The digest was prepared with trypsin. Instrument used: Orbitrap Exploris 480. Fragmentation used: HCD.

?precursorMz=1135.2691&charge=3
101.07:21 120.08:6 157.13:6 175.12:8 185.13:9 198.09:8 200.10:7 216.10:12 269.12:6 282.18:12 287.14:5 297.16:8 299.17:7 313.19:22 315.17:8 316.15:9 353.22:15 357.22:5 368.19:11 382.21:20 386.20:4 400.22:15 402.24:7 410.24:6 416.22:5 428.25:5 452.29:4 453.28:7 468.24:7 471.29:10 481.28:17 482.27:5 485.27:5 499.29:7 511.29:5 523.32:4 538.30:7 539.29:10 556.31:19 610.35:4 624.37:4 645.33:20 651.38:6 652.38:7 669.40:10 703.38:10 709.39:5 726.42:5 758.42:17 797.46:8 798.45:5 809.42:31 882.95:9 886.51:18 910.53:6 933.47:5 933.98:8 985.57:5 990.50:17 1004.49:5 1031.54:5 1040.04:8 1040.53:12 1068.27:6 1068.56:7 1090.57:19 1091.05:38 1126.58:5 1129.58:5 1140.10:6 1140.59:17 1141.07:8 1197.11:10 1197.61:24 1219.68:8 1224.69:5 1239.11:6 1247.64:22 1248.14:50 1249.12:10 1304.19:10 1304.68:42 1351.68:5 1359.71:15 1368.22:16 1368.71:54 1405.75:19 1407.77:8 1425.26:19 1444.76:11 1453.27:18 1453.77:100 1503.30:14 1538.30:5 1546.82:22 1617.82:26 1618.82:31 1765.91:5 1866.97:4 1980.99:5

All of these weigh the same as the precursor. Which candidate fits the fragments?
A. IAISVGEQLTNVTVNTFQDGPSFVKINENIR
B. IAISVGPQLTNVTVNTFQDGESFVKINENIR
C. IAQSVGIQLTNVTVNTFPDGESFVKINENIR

Best fit: C
Matching b and y ions: 10 for A, 11 for B and 32 for C.

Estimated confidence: 99%
Explained peaks:
* 101.07 = immonium Q
* 120.08 = immonium F
* 157.13 = a2
* 175.12 = y1
* 185.13 = b2
* 198.09 = QS-H2O internal
* 200.10 = AQ internal
* 216.10 = QS internal
* 269.12 = AQS-H2O internal
* 287.14 = AQS internal
* 297.16 = QSV-H2O internal
* 299.17 = GIQ internal
* 313.19 = b3
* 315.17 = QSV internal
* 357.22 = SVGI internal
* 382.21 = b4-H2O
* 386.20 = AQSV internal
* 400.22 = b4
* 402.24 = y3
* 416.22 = TNVT internal
* 428.25 = LTNV internal
* 471.29 = a5
* 481.28 = b5-H2O
* 485.27 = KINE internal
* 499.29 = b5
* 538.30 = b6-H2O
* 539.29 = b6-NH3
* 556.31 = b6
* 610.35 = y10++
* 645.33 = y5
* 651.38 = b7-H2O
* 652.38 = b7-NH3
* 669.40 = b7
* 703.38 = y12++
* 758.42 = y6
* 797.46 = b8
* 809.42 = y14++
* 882.95 = y15++
* 886.51 = y7
* 910.53 = b9
* 933.47 = y16++
* 933.98 = y16++ 13C
* 985.57 = y8
* 990.50 = y17++
* 1040.04 = y18++
* 1090.57 = y19++
* 1129.58 = precursor-NH3+++
* 1140.10 = y20++
* 1197.11 = y21++
* 1197.61 = y21++ 13C
* 1219.68 = y10
* 1224.69 = b12
* 1239.11 = y22-NH3++
* 1247.64 = y22++
* 1248.14 = y22++ 13C
* 1304.19 = y23++
* 1359.71 = y24-NH3++
* 1368.22 = y24++
* 1405.75 = y12
* 1407.77 = b14-NH3
* 1444.76 = y26-NH3++
* 1453.27 = y26++
* 1617.82 = y14
* 1618.82 = y14 13C
* 1866.97 = b18-NH3